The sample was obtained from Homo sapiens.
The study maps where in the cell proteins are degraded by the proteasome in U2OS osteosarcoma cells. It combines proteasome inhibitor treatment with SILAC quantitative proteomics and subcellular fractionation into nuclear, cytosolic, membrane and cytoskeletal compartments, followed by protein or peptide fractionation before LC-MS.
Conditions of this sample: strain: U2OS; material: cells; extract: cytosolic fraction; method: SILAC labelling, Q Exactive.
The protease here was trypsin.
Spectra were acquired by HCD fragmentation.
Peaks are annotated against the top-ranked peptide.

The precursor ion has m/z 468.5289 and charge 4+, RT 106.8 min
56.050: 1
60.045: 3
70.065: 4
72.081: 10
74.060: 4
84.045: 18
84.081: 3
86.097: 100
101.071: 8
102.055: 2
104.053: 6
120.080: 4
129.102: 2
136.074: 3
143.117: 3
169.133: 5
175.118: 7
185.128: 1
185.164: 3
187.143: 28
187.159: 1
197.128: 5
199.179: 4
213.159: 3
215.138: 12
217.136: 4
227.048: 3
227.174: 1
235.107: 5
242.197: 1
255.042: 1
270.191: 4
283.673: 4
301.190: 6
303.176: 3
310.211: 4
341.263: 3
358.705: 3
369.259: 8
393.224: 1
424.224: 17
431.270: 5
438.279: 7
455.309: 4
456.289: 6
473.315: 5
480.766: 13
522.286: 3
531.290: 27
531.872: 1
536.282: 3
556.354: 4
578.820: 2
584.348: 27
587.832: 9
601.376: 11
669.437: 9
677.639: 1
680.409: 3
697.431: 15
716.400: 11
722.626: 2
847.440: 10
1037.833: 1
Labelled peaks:
- y1 +R, 175.118
- y2 +Q, 303.176
- y3 +K, 431.270
- y5 +GL, 601.376
- y5++, 301.190
- y6 +D, 716.400
- y6++, 358.705
- y7 +M, 847.440
- y7++, 424.224
- y8++ +L, 480.766
- y9++ +T, 531.290
- y10++ +L, 587.832
- b2 +RI, 270.191
- b3 +V, 369.259
- b4 +S, 456.289
- b5 +Q, 584.348
- b6 +L, 697.431
- y9-H2O++, 522.286
- b4-H2O, 438.279
- b5-H2O++, 283.673
- b6-NH3, 680.409
- a2, 242.197
- a3, 341.263
- a5, 556.354
- a6, 669.437
- internal-IV-CO, 185.164
- internal-LT-CO, 187.143
- internal-LT-H2O, 197.128
- internal-LL-CO, 199.179
- internal-IV, 213.159
- internal-LT, 215.138
- internal-LL, 227.174
- imm(S), 60.045
- imm(V), 72.081
- imm(T), 74.060
- imm(Q-NH3), 84.045
- imm(K-NH3), 84.081
- imm(L/I), 86.097
- imm(Q), 101.071
- imm(M), 104.053
Suggested sequence: RIVSQLLTLMDGLKQR (99%)
Modifications: none | Calculated monoisotopic mass: 1870.0822 Da | Backbone bonds with an ion: 13 of 15 | Protein: Transitional endoplasmic reticulum ATPase (VCP, P55072) | Position in protein: 323-338